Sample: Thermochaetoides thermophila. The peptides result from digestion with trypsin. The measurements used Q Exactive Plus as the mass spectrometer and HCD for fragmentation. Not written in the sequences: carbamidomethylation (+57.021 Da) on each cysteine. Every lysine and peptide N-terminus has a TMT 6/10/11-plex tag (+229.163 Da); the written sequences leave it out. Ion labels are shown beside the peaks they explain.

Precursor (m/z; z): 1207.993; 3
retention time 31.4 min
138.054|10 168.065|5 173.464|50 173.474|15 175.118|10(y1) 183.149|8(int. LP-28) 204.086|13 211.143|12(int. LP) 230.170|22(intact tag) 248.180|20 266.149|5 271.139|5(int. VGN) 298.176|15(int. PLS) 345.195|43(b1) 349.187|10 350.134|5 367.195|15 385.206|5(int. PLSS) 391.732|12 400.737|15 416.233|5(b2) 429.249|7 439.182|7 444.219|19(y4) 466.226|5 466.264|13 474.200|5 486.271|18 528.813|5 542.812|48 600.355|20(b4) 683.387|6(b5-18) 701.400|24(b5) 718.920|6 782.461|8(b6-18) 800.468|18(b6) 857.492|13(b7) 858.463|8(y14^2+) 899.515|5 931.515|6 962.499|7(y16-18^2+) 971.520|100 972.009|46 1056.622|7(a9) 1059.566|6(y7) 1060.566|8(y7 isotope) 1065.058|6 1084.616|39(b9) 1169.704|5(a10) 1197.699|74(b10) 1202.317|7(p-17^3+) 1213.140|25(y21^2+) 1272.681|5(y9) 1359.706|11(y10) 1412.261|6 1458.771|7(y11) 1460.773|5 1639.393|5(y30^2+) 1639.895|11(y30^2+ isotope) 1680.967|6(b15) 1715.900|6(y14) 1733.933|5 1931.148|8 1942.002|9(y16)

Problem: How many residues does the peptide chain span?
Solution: Peptide length = 31 residues.

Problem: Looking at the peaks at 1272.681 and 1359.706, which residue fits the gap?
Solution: gap=87.025; residue=serine (S); residue mass=87.032

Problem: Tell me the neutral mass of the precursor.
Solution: Take the m/z, subtract 1.00728, multiply what remains by 3, and you get 3620.957 Da.

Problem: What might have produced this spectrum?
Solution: N[+0.9840]AALTVGNILPLSSVPEGTVVSNVEEKPGDR (prob. 99%)

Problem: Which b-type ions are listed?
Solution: b1, b2, b4, b5, b6, b7, b9, b10 and b15.

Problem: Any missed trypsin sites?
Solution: None present.

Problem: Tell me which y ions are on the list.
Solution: y1, y4, y7, y9, y10, y11, y14, y16, y21 and y30.